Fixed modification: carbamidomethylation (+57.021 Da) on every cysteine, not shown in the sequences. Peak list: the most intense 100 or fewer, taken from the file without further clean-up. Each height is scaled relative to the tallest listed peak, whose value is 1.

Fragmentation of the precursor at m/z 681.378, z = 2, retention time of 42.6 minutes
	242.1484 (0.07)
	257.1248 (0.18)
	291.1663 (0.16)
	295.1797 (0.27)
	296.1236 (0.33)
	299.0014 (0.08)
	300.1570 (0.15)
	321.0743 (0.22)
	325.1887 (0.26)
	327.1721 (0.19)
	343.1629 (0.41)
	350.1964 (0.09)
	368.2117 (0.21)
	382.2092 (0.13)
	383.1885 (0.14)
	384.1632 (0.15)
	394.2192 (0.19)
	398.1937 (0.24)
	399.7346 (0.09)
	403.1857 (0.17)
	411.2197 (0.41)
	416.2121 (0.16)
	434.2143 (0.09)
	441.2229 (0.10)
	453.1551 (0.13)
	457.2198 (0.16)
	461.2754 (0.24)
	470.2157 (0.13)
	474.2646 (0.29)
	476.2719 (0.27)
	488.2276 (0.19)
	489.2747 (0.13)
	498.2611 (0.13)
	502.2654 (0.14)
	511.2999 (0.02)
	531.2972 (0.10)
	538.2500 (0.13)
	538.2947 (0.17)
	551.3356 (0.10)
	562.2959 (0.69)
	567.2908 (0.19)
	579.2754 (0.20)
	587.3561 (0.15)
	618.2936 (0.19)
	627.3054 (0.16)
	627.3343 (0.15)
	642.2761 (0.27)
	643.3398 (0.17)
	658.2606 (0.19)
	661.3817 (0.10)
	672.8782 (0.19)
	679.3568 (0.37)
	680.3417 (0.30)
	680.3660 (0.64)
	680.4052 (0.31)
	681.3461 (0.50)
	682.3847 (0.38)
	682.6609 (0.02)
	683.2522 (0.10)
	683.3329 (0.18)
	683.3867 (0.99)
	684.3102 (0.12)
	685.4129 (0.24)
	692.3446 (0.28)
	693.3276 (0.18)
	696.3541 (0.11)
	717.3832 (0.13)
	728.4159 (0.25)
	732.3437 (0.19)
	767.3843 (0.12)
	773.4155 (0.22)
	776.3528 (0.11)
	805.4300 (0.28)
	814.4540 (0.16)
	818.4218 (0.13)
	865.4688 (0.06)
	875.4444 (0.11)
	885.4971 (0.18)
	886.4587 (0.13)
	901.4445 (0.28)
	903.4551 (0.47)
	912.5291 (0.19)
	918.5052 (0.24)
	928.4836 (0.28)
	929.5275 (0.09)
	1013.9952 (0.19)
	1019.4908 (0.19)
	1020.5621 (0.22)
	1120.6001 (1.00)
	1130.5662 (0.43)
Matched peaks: 242.1484 b2, 325.1887 b3-H2O, 394.2192 y7-H2O^2+, 476.2719 y4, 672.8782 prec-NH3^2+, 692.3446 y6, 805.4300 y7, 918.5052 y8, 1120.6001 y10
Assignment: QITTIIESTDLK
Confidence: fairly high, 90%
Alternative assignments: none
Modified residues: none; Formula: C59H104N14O22; Theoretical neutral mass: 1360.7450 Da; Intensity explained: 14%; Cleavages seen: 5 of 11; Stretches of unproven order: Q1-I2, E7-S8, T9-K12

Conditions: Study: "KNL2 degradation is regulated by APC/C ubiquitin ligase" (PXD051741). The specimen is from Arabidopsis thaliana. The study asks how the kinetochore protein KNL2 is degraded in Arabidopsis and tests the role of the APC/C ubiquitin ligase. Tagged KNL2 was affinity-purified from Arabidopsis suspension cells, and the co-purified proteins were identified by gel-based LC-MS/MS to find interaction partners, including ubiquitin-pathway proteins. Conditions of this sample: extract: IgG bead affinity purification, in-gel tryptic digest. Digestion: trypsin. Measured on maXis.